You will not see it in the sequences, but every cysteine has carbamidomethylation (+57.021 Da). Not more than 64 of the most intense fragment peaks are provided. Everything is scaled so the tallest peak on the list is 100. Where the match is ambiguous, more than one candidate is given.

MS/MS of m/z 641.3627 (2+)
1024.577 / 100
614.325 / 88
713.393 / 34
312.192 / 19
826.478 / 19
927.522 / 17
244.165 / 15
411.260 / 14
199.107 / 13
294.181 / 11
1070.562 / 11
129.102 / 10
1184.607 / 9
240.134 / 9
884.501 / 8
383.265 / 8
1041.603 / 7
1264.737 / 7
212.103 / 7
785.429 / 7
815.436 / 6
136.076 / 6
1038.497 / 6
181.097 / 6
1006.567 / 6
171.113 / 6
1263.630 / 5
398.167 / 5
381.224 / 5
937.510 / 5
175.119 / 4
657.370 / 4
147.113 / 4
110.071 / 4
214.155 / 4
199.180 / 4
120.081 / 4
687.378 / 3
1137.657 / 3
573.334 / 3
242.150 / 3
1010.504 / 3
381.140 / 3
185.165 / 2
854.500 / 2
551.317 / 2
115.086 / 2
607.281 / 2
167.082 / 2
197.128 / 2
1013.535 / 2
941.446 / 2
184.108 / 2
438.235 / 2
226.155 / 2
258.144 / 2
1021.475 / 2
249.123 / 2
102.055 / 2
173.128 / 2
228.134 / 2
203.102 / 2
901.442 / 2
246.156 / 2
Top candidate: GSIPTIVPSGPTR (high)
Elemental formula: C56H96N16O18
Matched intensity: 64%
Backbone bonds with an ion: 7 of 12
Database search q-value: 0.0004
Observed mass: 1280.711 Da
Residues whose order the peaks leave open: G1-S2, P8-T12
Peaks accounted for: 171.113 -> PT-CO internal | 175.119 -> y1 | 181.097 -> PT-H2O internal | 197.128 -> VP internal | 199.107 -> PT internal | 240.134 -> b3-H2O | 258.144 -> b3 | 294.181 -> IPT-H2O internal | 312.192 -> IPT internal | 411.260 -> PTIV internal | 438.235 -> b5-H2O | 551.317 -> b6-H2O | 614.325 -> y6 | 713.393 -> y7 | 826.478 -> y8 | 927.522 -> y9 | 1024.577 -> y10 | 1137.657 -> y11

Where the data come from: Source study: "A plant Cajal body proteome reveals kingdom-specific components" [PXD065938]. The material is from Nicotiana benthamiana. Conditions of this sample: material: leaf nuclear fractions and isolated Cajal bodies; extract: fluorescence-activated sorted nuclei and particles, crosslink reversed; method: label-free, Orbitrap Exploris 480, top20 HCD; pooled peak list. Peptides were generated by digestion with trypsin. These are deconvoluted peaks, so an ion of higher charge, the precursor included, can appear at its 1+ m/z.